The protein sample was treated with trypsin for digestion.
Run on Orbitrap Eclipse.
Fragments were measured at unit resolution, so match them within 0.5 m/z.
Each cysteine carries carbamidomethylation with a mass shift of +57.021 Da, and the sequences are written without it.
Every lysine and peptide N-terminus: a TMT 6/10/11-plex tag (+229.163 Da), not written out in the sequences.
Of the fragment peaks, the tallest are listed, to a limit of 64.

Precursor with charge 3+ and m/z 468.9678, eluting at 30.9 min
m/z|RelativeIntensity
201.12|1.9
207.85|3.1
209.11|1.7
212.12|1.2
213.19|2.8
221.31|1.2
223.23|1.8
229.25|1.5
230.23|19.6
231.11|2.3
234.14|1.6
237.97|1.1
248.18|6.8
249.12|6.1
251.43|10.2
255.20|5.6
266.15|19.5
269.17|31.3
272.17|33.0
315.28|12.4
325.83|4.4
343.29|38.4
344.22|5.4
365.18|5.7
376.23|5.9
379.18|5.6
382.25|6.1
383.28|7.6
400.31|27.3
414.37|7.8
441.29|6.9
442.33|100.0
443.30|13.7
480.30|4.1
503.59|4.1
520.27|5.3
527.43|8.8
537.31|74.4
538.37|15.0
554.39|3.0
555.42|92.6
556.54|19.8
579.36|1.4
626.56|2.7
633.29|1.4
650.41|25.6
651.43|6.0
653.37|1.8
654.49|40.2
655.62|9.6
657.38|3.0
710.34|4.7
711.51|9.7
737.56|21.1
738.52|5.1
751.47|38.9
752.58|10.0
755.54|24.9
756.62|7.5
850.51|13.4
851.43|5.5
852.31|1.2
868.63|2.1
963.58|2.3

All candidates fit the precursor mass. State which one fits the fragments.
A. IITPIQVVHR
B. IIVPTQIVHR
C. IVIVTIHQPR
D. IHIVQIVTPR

Which one? C, IVIVTIHQPR.

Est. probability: 99%
Fragment ions: 251.43 is y6+++ | 255.20 is y2-NH3+ | 269.17 is y4++ | 272.17 is y2+ | 315.28 is a1+ | 325.83 is y5++ | 343.29 is b1+ | 376.23 is y6++ | 382.25 is y3-H2O+ | 383.28 is y3-NH3+ | 400.31 is y3+ | 414.37 is a2+ | 442.33 is b2+ | 443.30 is b2+ isotope | 503.59 is b7++ | 520.27 is y4-NH3+ | 527.43 is a3+ | 537.31 is y4+ | 538.37 is y4+ isotope | 555.42 is b3+ | 556.54 is b3+ isotope | 650.41 is y5+ | 651.43 is y5+ isotope | 654.49 is b4+ | 655.62 is b4+ isotope | 737.56 is b5-H2O+ | 738.52 is b5-H2O+ isotope | 751.47 is y6+ | 752.58 is y6+ isotope | 755.54 is b5+ | 756.62 is b5+ isotope | 850.51 is y7+ | 851.43 is y7+ isotope | 868.63 is b6+ | 963.58 is y8+